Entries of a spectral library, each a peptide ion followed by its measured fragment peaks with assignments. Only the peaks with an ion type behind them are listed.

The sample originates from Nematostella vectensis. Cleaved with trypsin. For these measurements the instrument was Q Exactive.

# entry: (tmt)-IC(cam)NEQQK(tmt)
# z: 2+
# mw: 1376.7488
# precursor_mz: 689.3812
M/Z,abundance,annotation
230.169,100,cleaved tag
315.257,15,a(1)
343.252,17,b(1)
376.274,26,y(1)
487.306,3,y(2)-NH3
503.282,6,b(2)
504.332,9,y(2)
615.364,3,y(3)-NH3
617.324,5,b(3)
632.390,9,y(3)
680.372,5,p-H2O++
680.864,18,p-NH3++
718.374,6,a(4)
746.366,9,b(4)
761.433,5,y(4)
846.427,3,a(5)
874.424,10,b(5)
875.474,8,y(5)
974.491,4,a(6)
1002.484,11,b(6)
1035.504,20,y(6)
//
Match confidence: 0.99